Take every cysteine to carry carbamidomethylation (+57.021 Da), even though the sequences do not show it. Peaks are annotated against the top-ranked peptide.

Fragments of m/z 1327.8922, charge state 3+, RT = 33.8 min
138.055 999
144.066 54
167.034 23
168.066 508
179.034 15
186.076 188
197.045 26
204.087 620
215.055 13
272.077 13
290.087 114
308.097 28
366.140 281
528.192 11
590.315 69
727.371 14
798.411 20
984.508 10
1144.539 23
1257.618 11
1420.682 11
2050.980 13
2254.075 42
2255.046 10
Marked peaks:
ion	m/z
y6	590.32
y7	727.37
y8	798.41
y10	984.51
y11	1144.54
y12	1257.62
y13	1420.68
oxonium HexNAc fragment	138.06
oxonium HexNAc fragment	144.07
oxonium HexNAc-2H2O	168.07
oxonium HexNAc-H2O	186.08
oxonium HexNAc	204.09
oxonium NeuGc-H2O	290.09
oxonium NeuGc	308.10
oxonium HexHexNAc	366.14
oxonium Hex2HexNAc	528.19
Y0	2050.98
Y1	2254.08
Best candidate: SSLN[Glycan:HexNAc4Hex5NeuGc1]QTYICSVAHPASSTK isolated at M+1 (90%)
Mods: an N-glycan of composition HexNAc4Hex5NeuGc1 on N4
Formula: C159H258N30O85S
Matched intensity: 97%
Cleavages seen: 7 of 18
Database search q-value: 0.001
From protein: Immunoglobulin heavy constant mu (IGHM, H9GZQ9)
Location: 203-221
Species: Equus caballus
Order taken from the database: S1-T6, S10-V11, P14-K19

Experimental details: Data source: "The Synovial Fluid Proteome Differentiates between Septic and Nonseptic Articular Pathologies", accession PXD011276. Taxon: Equus caballus. Sample conditions: material: synovial fluid; health: osteoarthritis; extract: ProteoMiner low-abundance protein enrichment, on-bead tryptic digest. The protease here was trypsin. Measurements were performed with Q Exactive as the instrument.